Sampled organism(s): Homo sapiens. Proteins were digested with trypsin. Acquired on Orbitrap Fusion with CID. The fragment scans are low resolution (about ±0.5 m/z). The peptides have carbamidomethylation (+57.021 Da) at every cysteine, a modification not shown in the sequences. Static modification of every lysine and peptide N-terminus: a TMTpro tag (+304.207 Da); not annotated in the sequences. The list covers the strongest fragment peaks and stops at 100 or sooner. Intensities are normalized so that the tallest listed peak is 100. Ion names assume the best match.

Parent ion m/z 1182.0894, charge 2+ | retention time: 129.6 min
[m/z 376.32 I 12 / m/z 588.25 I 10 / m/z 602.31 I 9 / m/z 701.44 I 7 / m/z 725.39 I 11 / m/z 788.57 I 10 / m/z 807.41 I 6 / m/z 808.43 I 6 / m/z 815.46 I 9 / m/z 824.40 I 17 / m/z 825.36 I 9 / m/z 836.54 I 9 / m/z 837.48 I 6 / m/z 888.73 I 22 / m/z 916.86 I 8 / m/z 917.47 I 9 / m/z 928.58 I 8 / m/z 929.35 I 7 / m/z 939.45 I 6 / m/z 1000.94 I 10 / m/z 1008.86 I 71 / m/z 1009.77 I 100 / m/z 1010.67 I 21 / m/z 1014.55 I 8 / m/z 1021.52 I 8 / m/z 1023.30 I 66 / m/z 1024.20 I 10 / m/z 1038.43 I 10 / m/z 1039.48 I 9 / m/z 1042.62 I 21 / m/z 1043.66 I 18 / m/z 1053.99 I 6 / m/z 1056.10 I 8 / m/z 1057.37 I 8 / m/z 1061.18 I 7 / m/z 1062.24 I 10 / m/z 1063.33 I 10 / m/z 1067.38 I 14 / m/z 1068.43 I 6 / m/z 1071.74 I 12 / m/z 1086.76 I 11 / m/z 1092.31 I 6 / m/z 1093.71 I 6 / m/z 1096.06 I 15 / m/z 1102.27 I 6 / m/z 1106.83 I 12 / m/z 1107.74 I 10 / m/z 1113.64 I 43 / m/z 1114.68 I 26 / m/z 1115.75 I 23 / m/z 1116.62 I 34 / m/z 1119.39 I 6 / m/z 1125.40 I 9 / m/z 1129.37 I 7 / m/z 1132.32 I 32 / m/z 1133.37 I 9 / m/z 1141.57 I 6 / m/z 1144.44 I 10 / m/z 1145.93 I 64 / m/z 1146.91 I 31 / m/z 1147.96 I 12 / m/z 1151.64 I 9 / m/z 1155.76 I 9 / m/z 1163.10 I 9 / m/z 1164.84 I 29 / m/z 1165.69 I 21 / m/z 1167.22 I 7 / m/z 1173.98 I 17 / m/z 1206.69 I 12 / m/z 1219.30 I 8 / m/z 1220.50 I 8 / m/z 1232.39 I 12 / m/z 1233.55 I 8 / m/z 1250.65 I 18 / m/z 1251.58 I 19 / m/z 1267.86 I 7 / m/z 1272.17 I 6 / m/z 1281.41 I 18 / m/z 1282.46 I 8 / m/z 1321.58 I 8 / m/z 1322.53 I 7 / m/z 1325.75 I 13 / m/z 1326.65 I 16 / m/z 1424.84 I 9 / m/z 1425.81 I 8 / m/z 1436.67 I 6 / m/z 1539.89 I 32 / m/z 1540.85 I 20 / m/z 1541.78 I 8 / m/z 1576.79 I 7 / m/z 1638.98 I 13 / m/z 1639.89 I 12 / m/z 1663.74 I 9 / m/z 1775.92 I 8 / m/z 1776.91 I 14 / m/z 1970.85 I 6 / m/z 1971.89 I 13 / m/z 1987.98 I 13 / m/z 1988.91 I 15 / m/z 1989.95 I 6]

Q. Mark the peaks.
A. b1 = 376.32; y5 = 588.25; b3 = 602.31; b4 = 701.44; y6 = 725.39; y7-NH3 = 807.41; b5 = 815.46; y7 = 824.40; y7 isotope = 825.36; b14^2 = 888.73; b6 = 928.58; y8 = 939.45; y9-NH3 = 1021.52; b17^2 = 1023.30; y9 = 1038.43; b7 = 1042.62; b7 isotope = 1043.66; b8 = 1113.64; b8 isotope = 1114.68; y11 = 1250.65; y12 = 1321.58; y12 isotope = 1322.53; b10 = 1325.75; b11 = 1424.84; b11 isotope = 1425.81; b12 = 1539.89; b12 isotope = 1540.85; b13 = 1638.98; b13 isotope = 1639.89; b14 = 1775.92; y18-NH3 = 1970.85; y18 = 1987.98; y18 isotope = 1988.91

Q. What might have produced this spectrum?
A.
1) APEVNLNAPDVDVHGPDWN	very strong